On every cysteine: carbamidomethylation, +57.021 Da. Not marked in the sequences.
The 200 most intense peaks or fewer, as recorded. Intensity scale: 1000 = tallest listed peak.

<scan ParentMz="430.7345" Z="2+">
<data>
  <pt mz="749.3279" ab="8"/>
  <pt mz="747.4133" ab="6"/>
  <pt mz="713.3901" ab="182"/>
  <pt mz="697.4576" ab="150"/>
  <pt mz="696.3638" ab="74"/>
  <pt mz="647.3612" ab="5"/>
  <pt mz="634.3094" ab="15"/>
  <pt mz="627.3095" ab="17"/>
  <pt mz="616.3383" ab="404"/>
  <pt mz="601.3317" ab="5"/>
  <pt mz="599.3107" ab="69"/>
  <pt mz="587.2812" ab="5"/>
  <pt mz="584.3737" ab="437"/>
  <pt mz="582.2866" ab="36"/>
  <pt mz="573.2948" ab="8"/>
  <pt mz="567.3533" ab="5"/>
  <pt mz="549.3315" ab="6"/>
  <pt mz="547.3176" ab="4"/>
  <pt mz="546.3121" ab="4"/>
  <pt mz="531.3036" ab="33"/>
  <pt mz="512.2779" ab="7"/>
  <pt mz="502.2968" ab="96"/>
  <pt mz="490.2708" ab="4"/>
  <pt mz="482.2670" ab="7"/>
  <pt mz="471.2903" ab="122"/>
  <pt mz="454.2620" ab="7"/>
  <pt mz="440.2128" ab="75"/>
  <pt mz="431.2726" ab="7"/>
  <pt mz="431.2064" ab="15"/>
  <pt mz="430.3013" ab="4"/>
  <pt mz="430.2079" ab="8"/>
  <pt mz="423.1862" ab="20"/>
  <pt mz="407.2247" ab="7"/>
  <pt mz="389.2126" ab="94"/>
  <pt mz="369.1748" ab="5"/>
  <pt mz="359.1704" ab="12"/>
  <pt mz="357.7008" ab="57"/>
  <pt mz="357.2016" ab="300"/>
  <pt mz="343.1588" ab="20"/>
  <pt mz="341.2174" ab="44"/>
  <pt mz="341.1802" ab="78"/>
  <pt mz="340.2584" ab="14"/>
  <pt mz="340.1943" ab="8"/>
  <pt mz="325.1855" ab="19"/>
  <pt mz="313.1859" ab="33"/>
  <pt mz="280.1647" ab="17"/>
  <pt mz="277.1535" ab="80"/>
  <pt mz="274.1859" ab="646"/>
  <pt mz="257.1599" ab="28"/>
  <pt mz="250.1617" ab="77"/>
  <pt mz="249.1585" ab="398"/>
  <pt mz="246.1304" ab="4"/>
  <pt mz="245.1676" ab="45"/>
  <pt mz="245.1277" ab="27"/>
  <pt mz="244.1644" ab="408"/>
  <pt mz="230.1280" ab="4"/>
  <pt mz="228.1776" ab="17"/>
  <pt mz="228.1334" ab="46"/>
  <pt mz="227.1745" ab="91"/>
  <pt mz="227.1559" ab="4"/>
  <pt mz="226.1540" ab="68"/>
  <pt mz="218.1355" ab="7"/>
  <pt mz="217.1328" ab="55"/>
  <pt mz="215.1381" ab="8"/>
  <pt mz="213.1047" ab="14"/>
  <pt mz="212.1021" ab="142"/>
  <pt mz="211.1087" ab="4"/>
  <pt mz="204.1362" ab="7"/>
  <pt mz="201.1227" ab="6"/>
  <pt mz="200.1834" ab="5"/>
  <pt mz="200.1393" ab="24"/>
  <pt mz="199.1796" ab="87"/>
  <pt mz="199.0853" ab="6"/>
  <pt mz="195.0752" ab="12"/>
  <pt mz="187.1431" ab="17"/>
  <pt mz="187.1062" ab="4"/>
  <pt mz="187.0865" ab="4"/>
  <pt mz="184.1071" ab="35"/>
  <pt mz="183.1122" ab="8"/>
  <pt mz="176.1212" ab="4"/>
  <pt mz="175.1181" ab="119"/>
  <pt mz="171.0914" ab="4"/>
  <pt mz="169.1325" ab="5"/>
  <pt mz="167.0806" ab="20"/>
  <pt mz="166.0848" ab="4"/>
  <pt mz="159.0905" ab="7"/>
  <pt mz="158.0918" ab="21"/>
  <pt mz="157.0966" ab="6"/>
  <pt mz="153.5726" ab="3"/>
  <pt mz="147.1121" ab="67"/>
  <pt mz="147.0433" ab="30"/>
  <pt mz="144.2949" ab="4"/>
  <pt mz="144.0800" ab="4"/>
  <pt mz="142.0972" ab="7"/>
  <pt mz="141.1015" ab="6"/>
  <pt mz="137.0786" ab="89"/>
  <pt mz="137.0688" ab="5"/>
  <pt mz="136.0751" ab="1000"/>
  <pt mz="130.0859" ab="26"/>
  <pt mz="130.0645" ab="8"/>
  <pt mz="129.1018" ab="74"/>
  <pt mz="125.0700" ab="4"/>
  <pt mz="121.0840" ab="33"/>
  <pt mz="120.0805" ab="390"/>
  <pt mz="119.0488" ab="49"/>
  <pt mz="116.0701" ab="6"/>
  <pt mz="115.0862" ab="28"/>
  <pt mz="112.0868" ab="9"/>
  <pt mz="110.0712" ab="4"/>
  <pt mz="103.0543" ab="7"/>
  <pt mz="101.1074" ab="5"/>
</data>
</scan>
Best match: FPNIDVR (0.99)
Mods: none; Theoretical neutral mass: 859.4552 Da; Precursor error: -0.9 ppm; Explained intensity: 39%; Bonds covered: 6 of 6; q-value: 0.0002; Protein: Nck-associated protein 1-like (NCKAP1L, P55160); Location: 62-68; Taxon: Homo sapiens; Precursor neutral mass: 859.454 Da; Order not fixed by the main ion series: none
Ion assignments: y1 (175.1181), y2 (274.1859), y3 (389.2126), y4 (502.2968), y5 (616.3383), y6 (713.3901), y6++ (357.2016), b2 (245.1277), b3 (359.1704), b5 (587.2812), y1-NH3 (158.0918), y2-NH3 (257.1599), y5-NH3 (599.3107), y6-NH3 (696.3638), a2 (217.1328), internal PNI (325.1855), internal NID (343.1588), internal PNID (440.2128), imm. R-NH3 (112.0868), imm. F (120.0805), imm. F M+1 (121.0840), y1 M+1 (176.1212), a2 M+1 (218.1355), b2 M+1 (246.1304), y6++ M+1 (357.7008)

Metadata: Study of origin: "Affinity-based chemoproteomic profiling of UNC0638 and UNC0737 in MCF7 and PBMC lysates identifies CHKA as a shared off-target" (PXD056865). The biological source of the sample is Homo sapiens. Sample details: strain: peripheral blood mononuclear cells; material: whole cell lysate; extract: affinity pull-down on immobilised UNC0965 (biotinylated UNC0638). The proteins had been digested by trypsin. Instrument of acquisition: Q Exactive. Where isotope peaks gave a fragment's charge, it was converted to its singly charged m/z.